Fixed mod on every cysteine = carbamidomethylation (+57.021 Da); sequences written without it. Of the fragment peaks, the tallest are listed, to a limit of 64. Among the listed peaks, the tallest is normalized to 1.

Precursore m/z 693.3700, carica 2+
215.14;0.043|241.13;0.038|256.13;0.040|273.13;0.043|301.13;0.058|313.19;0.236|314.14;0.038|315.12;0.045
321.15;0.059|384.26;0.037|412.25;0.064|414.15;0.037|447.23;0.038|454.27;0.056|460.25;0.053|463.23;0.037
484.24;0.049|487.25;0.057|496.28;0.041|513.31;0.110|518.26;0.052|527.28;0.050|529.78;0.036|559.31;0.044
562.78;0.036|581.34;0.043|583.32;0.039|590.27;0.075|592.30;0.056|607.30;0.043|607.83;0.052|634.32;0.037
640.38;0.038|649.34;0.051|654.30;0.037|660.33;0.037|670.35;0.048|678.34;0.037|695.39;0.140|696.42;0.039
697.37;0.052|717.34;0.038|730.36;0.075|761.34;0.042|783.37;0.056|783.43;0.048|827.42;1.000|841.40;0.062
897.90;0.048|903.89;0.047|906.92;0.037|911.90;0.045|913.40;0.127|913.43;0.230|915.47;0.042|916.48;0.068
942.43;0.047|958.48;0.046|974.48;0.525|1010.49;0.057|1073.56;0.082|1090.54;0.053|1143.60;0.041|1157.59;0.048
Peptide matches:
1. ALQVFPGCPAAVR (0.90)
PTMs: only the fixed ones
Calculated monoisotopic mass: 1384.7285 Da
Precursor error: -2.2 ppm
Backbone bonds with an ion: 5 of 12
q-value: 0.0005
Observed mass: 1384.725 Da
Identified fragments: 827.42 (y8), 974.48 (y9), 313.19 (b3), 695.39 (b7-H2O), 513.31 (y5), 1073.56 (y10), 730.36 (y7), 412.25 (b4), 649.34 (y12-NH3^2), 496.28 (y5-NH3), 384.26 (a4)

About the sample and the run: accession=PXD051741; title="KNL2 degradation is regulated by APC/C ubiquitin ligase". Sample origin: Arabidopsis thaliana. The sample: extract: IgG bead affinity purification, in-gel tryptic digest. Proteolysis: trypsin. The mass spectrometer used for acquisition was maXis.